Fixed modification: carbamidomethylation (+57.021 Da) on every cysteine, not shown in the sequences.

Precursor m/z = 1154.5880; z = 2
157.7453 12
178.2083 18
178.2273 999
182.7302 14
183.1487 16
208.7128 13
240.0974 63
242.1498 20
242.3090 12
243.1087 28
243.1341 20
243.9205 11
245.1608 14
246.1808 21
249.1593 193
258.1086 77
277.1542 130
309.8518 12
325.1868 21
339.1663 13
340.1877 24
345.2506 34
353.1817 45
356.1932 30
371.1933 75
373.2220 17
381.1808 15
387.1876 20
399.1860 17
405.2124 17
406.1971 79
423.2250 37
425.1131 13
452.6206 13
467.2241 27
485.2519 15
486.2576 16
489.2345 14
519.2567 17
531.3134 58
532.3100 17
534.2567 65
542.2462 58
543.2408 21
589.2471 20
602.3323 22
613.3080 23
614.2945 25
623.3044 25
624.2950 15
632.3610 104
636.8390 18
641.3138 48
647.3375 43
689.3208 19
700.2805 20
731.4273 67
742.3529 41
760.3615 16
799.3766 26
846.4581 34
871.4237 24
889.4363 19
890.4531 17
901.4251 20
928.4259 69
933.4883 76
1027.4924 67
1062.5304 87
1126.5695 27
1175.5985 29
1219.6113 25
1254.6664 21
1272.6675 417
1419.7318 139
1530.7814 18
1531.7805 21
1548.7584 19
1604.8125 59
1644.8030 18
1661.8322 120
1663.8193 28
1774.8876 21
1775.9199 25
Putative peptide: YIEQLGGQFPIESDVTGEVVK
Confidence: 0.99
Mods: none; Chemical formula: C104H162N24O35; Monoisotopic mass: 2307.1634 Da; Explained intensity: 55%; Cleavages seen: 16 of 20; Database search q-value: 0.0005; Observed mass: 2307.161 Da; Order not fixed by the main ion series: Y1-I2, G7-Q8, G17-E18, V20-K21
Marked peaks:
y2+	246.1808
y3+	345.2506
y5+	531.3134
y6+	632.3610
y7+	731.4273
y8+	846.4581
y9+	933.4883
y10+	1062.5304
y11+	1175.5985
y12+	1272.6675
y12++	636.8390
y13+	1419.7318
y15+	1604.8125
y16+	1661.8322
b2+	277.1542
b3+	406.1971
b4+	534.2567
b5+	647.3375
b8+	889.4363
y12-H2O+	1254.6664
y14-NH3+	1530.7814
y16-NH3+	1644.8030
b8-H2O+	871.4237
a2+	249.1593
internal EQ-H2O	240.0974
internal QL	242.1498
internal GGQ	243.1087
internal IE	243.1341
internal EQ	258.1086
internal PIE	340.1877
internal IEQ-H2O	353.1817
internal QLGG	356.1932
internal IEQ	371.1933
internal VTGE	387.1876
internal PIESD	542.2462
internal PIESDV	641.3138
y14-NH3+ isotope	1531.7805

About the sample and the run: Sample origin: Arabidopsis thaliana. Experimental condition: strain: Col-0; method: IP-MS, 140 min gradient, Orbitrap. Enzyme: trypsin. Fragmentation | HCD.